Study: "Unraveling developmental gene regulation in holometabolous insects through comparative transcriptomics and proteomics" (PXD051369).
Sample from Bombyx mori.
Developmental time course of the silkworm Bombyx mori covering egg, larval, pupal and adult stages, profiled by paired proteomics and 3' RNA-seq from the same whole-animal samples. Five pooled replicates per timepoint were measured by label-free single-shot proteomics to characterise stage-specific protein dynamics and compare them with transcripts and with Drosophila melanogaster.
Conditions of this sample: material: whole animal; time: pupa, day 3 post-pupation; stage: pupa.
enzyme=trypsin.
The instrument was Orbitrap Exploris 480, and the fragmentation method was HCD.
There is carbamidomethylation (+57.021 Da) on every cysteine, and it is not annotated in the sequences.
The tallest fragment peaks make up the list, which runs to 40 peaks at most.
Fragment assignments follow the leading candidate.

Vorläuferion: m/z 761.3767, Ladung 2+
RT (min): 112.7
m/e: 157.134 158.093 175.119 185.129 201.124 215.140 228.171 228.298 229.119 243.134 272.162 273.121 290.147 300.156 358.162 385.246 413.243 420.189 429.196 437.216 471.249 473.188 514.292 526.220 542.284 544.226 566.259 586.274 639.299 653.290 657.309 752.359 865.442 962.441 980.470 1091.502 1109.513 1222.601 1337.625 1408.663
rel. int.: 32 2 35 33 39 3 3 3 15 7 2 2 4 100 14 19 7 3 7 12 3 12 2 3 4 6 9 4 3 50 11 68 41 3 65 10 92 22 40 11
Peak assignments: y1 +R 175.119; y2 +D 290.147; y3 +F 437.216; y4 +E 566.259; y5 +S 653.290; y6 +V 752.359; y7 +I 865.442; y8 +D 980.470; y9 +E 1109.513; y10 +I 1222.601; y11 +D 1337.625; y12 +A 1408.663; b2 +LA 185.129; b3 +D 300.156; b4 +I 413.243; b5 +E 542.284; b6 +D 657.309; y1-NH3 158.093; y2-NH3 273.121; y3-NH3 420.189; y9-H2O 1091.502; b6-H2O 639.299; a2 157.134; a3 272.162; a4 385.246; a5 514.292; internal DI-CO 201.124; internal IE-CO 215.140; internal DI 229.119; internal IE 243.134; internal DIE 358.162; internal ADIE 429.196; internal IEDI 471.249; internal DIED 473.188
Best hit: LADIEDIVSEFDR (prob. 99%)
Modified residues: none | Calculated monoisotopic mass: 1520.7359 Da | Intensity explained: 97% | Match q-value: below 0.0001